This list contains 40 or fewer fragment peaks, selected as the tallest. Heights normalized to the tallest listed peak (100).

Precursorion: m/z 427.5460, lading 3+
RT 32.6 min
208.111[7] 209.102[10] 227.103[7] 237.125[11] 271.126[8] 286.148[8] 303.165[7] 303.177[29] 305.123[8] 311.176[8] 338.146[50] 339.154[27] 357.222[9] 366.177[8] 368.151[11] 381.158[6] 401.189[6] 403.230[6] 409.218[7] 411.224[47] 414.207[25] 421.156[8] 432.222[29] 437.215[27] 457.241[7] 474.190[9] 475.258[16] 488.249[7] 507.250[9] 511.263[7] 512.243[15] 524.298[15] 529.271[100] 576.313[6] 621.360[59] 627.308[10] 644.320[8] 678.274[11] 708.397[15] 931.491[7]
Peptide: AHEVLSDPEQR (prob. 0.99)
Chemical formula: C53H85N17O20 | Theoretical neutral mass: 1279.6157 Da | Matched intensity: 48% | Backbone bonds with an ion: 6 of 10 | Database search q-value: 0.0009 | From protein: DnaJ-related protein spj1 (spj1, O94625) | Location: 55-65 | Protein's organism: Schizosaccharomyces pombe | Precursor neutral mass: 1279.616 Da
Assignments: 529.271 is y(4) | 338.146 is b(3) | 303.177 is y(2) | 432.222 is y(3) | 437.215 is b(4) | 414.207 is y(3)-H2O | 512.243 is y(4)-NH3 | 209.102 is b(2) | 366.177 is HEV internal | 286.148 is y(2)-NH3 | 511.263 is y(4)-H2O | 227.103 is PE internal | 409.218 is a(4)

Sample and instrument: The biological material was derived from Schizosaccharomyces pombe 927. The study identifies translational activators (Cbp7, Cbp8) and partners controlling Cytb and Cox1 synthesis in fission yeast mitochondria. cMyc-tagged Cbp7, Mrh5 and Ppr4 were immunoprecipitated from mitochondrial extracts, with an untagged wild type as control, and co-purifying proteins were identified by LC-MS/MS. Anti-cMyc immunoprecipitation from mitochondria (Mg2+), short SDS-PAGE migration, Coomassie staining, in-gel trypsin digestion; nanoElute C18 Aurora column 100 min gradient, timsTOF Pro PASEF DDA, m/z 100-1700. Experimental condition: material: mitochondria; extract: anti-cMyc immunoprecipitate. The digest was prepared with trypsin. Mass spectrometer: timsTOF Pro.